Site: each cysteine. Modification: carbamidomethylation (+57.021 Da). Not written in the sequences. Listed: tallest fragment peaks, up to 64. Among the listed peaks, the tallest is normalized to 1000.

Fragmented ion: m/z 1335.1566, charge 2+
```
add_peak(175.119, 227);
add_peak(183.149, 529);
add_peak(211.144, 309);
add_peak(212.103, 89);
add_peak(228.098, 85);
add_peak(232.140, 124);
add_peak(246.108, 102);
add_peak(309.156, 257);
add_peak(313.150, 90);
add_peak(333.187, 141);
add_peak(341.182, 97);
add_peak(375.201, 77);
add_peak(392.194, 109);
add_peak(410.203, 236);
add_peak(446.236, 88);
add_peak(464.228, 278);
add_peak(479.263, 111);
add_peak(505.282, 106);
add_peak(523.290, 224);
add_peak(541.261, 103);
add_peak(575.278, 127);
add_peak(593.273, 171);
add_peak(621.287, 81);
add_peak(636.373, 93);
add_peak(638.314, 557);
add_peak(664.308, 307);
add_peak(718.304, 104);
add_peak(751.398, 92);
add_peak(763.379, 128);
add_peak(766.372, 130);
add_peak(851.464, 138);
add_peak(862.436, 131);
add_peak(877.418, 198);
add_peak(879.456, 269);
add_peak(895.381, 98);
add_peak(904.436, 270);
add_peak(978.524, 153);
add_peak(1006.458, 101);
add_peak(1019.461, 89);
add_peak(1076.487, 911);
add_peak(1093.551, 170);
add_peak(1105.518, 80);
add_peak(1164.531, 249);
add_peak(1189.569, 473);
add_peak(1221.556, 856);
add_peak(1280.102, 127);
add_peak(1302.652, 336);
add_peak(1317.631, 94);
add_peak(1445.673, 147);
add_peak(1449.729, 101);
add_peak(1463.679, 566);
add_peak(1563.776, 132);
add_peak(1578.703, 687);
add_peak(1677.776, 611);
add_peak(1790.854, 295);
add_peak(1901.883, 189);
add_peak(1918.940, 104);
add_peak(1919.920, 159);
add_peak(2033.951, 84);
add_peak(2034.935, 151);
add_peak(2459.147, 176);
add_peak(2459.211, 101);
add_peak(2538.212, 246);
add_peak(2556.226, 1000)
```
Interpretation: LPPNTLDQLVDELGGTENVAEMTGR, confident, 99%
Modifications: none
Calculated monoisotopic mass: 2668.3014 Da
Precursor error: -1.0 ppm
Matched intensity: 68%
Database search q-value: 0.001
Precursor neutral mass: 2668.299 Da
Peak labels:
```
add_peak(175.119, 227) y1;
add_peak(183.149, 529) a2;
add_peak(211.144, 309) b2;
add_peak(212.103, 89) PN internal;
add_peak(228.098, 85) unassigned;
add_peak(232.140, 124) y2;
add_peak(246.108, 102) unassigned;
add_peak(309.156, 257) PPN internal;
add_peak(313.150, 90) PNT internal;
add_peak(333.187, 141) y3;
add_peak(341.182, 97) unassigned;
add_peak(375.201, 77) unassigned;
add_peak(392.194, 109) unassigned;
add_peak(410.203, 236) PPNT internal;
add_peak(446.236, 88) unassigned;
add_peak(464.228, 278) y4;
add_peak(479.263, 111) unassigned;
add_peak(505.282, 106) b5-H2O;
add_peak(523.290, 224) b5;
add_peak(541.261, 103) PNTLD internal;
add_peak(575.278, 127) unassigned;
add_peak(593.273, 171) y5;
add_peak(621.287, 81) unassigned;
add_peak(636.373, 93) b6;
add_peak(638.314, 557) PPNTLD internal;
add_peak(664.308, 307) y6;
add_peak(718.304, 104) unassigned;
add_peak(751.398, 92) b7;
add_peak(763.379, 128) y7;
add_peak(766.372, 130) unassigned;
add_peak(851.464, 138) a8;
add_peak(862.436, 131) b8-NH3;
add_peak(877.418, 198) y8;
add_peak(879.456, 269) b8;
add_peak(895.381, 98) unassigned;
add_peak(904.436, 270) unassigned;
add_peak(978.524, 153) unassigned;
add_peak(1006.458, 101) y9;
add_peak(1019.461, 89) unassigned;
add_peak(1076.487, 911) unassigned;
add_peak(1093.551, 170) unassigned;
add_peak(1105.518, 80) unassigned;
add_peak(1164.531, 249) y11;
add_peak(1189.569, 473) unassigned;
add_peak(1221.556, 856) y12;
add_peak(1280.102, 127) unassigned;
add_peak(1302.652, 336) unassigned;
add_peak(1317.631, 94) unassigned;
add_peak(1445.673, 147) y14-H2O;
add_peak(1449.729, 101) unassigned;
add_peak(1463.679, 566) y14;
add_peak(1563.776, 132) unassigned;
add_peak(1578.703, 687) y15;
add_peak(1677.776, 611) y16;
add_peak(1790.854, 295) y17;
add_peak(1901.883, 189) y18-NH3;
add_peak(1918.940, 104) unassigned;
add_peak(1919.920, 159) unassigned;
add_peak(2033.951, 84) y19;
add_peak(2034.935, 151) unassigned;
add_peak(2459.147, 176) y23;
add_peak(2459.211, 101) unassigned;
add_peak(2538.212, 246) y24-H2O;
add_peak(2556.226, 1000) y24
```

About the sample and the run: The study's record names Spodoptera frugiperda and Trichoplusia ni. Recorded for this sample: strain: Sf21; material: cells; extract: tryptic peptides, high pH reversed-phase prefractionated; method: MaxQuant Andromeda peak list, HCD FTMS. Enzymatic digestion was performed using trypsin. Peaks come from MaxQuant's processed lists, in which most multiply charged fragments are given as 1+.